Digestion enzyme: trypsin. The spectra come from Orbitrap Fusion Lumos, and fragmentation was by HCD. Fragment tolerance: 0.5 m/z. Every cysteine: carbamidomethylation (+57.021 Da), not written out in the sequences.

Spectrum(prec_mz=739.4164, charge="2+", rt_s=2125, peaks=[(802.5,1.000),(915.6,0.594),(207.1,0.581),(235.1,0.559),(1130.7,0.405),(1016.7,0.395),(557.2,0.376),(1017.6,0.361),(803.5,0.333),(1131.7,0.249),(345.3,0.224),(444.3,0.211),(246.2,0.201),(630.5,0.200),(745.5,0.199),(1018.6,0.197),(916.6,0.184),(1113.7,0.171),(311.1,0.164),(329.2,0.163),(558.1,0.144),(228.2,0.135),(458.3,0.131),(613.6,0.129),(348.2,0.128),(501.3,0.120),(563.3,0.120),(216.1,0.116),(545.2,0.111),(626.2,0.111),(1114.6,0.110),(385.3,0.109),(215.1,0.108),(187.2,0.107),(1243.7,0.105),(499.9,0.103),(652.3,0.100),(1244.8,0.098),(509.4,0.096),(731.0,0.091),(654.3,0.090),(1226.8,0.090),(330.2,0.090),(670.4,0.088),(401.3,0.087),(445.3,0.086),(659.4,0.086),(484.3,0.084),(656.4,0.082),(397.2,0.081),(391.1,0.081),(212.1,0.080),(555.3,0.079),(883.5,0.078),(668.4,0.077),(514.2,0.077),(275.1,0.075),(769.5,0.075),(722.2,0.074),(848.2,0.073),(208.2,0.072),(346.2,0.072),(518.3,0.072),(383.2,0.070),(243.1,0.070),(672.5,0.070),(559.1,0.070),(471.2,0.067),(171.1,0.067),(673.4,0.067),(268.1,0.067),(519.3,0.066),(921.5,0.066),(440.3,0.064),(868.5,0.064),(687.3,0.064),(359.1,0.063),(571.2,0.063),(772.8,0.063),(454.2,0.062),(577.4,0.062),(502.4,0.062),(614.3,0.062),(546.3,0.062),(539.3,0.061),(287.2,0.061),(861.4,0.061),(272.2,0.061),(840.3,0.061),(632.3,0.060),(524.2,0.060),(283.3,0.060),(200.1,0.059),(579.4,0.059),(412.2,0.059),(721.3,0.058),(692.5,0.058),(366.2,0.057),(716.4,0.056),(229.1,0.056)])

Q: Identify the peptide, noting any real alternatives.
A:
1. AYLNTLGDSVVVVK 99%

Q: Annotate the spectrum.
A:
ion	m/z
y8	802.5
y9	915.6
a2	207.1
b2	235.1
y11	1130.7
y10	1016.7
y8 13C	803.5
y11 13C	1131.7
y3	345.3
b4-18 or y4	444.3
y2	246.2
y6	630.5
y7	745.5
y9 13C	916.6
y11-17	1113.7
y2-18	228.2
y9^2	458.3
b3	348.2
b5	563.3
b5-18	545.2
y11-17 13C	1114.6
y12	1243.7
y12 13C	1244.8
b6-17	659.4
b7-17	716.4